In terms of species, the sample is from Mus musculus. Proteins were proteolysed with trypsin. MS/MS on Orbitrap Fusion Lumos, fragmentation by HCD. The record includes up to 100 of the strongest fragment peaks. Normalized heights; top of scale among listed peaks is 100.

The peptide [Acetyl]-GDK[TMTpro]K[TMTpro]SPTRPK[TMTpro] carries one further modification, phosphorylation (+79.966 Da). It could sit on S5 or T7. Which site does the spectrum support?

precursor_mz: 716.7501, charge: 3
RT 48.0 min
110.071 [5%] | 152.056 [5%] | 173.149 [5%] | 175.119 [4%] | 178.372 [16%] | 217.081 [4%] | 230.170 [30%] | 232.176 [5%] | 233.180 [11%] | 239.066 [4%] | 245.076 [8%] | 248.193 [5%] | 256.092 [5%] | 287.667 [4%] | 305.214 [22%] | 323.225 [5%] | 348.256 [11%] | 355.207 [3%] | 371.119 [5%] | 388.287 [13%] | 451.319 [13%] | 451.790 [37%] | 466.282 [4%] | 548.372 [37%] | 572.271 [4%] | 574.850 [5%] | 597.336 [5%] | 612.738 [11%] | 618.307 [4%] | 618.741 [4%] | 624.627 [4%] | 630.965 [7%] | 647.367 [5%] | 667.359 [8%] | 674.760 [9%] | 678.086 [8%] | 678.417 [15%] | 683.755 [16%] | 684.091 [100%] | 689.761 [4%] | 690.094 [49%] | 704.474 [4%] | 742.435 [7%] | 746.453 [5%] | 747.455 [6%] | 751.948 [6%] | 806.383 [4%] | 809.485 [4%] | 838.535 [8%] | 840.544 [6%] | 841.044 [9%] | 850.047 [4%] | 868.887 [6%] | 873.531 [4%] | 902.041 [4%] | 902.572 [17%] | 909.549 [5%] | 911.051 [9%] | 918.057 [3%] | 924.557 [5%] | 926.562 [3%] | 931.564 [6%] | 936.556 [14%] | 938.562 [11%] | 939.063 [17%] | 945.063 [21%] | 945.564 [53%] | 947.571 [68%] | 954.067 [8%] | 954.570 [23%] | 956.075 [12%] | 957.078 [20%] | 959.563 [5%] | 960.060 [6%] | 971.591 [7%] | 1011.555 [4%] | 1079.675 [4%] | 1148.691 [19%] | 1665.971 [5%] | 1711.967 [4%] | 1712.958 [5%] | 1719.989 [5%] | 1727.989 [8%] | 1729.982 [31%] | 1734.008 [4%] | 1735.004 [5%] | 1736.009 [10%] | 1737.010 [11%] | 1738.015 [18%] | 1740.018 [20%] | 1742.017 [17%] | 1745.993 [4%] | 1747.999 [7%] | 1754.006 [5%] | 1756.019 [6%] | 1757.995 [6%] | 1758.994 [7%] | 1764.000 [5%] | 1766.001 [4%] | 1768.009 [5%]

The modified residue is S5: [Acetyl]-GDK[TMTpro]K[TMTpro]S[Phospho]PTRPK[TMTpro]. On the basis of y5^2+ at 451.790 and y5 at 902.572, the site that fits is S5, not T7.

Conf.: 0.99
Assignments: 684.091 = precursor-H3PO4^3+ | 451.790 = y5^2+ | 548.372 = y2 | 305.214 = intact tag | 1148.691 = b5-H3PO4 | 902.572 = y5 | 451.319 = y1 | 742.435 = y7-H2O^2+ | 971.591 = y6-H3PO4 | 751.948 = b8-H3PO4^2+ | 574.850 = b5-H3PO4^2+ | 647.367 = b3 | 1079.675 = b4 | 704.474 = y3 | 355.207 = internal PTR